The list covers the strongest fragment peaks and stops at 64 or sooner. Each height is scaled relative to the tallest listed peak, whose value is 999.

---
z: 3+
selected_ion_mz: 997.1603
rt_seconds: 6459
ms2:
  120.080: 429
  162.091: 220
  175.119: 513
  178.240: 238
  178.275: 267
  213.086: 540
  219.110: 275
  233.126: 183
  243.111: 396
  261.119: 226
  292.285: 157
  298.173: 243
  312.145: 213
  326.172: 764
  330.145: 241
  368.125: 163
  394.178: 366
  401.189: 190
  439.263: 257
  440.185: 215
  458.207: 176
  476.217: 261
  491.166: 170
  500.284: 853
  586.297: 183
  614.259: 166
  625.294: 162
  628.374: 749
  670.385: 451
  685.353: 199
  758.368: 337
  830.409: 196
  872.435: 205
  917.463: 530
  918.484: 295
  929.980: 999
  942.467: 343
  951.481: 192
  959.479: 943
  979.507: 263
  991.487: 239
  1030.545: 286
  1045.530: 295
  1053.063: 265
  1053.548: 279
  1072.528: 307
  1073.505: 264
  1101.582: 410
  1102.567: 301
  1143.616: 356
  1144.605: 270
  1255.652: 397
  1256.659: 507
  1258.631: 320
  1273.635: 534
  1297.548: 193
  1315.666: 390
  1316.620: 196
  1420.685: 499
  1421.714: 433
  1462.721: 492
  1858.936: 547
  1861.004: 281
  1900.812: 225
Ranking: no peptide assigned

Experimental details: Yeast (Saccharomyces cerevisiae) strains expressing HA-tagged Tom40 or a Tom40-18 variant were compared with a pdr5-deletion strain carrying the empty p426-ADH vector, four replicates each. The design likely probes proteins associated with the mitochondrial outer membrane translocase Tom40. Conditions of this sample: organism: Saccharomyces cerevisiae. Digestion protease: trypsin. Method used for fragmentation: HCD.